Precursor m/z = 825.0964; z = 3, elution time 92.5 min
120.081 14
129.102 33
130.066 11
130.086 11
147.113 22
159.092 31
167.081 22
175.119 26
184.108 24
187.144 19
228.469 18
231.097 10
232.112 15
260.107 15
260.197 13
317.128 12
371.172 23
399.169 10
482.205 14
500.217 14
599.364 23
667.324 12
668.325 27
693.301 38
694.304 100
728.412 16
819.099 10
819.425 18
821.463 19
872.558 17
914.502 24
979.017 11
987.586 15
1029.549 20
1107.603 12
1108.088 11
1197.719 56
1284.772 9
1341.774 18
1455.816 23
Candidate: QMGVTEWSVNGSPIDTLREILK (0.99)
Chemical formula: C108H177N29O35S
Calculated monoisotopic mass: 2472.2683 Da
Mass error: -0.4 ppm
Matched intensity: 58%
Backbone bonds with an ion: 14 of 21
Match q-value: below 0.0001
Source protein: Protein Wiz (WIZ, O95785)
Position in protein: 1252-1273
Species: Homo sapiens
Precursor neutral mass: 2472.267 Da
Order not fixed by the main ion series: Q1-M2, S8-V9, G11-S12, P13-I14, T16-E19
Fragment annotation:
129.102,y1-H2O
130.086,y1-NH3
147.113,y1
159.092,imm(W)
187.144,y3²⁺
231.097,internal TE
232.112,a2
260.107,b2
260.197,y2
317.128,b3
399.169,b4-NH3
500.217,b5-NH3
599.364,y10²⁺
728.412,y13²⁺
819.099,parent-H2O³⁺
819.425,parent-NH3³⁺
821.463,y15²⁺
872.558,y7
914.502,y16²⁺
979.017,y17²⁺
987.586,y8
1029.549,y18²⁺
1107.603,y20²⁺
1197.719,y10
1341.774,y12
1455.816,y13

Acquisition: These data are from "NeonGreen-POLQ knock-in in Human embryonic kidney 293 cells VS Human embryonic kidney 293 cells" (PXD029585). The sample analysed here came from Homo sapiens. Recorded for this sample: strain: HEK-293T; material: nuclear extract; extract: mNeonGreen-Trap immunoprecipitation. The enzyme used for digestion was trypsin. The peptide ions were fragmented by HCD; the mass spectrometer was Orbitrap Exploris 480.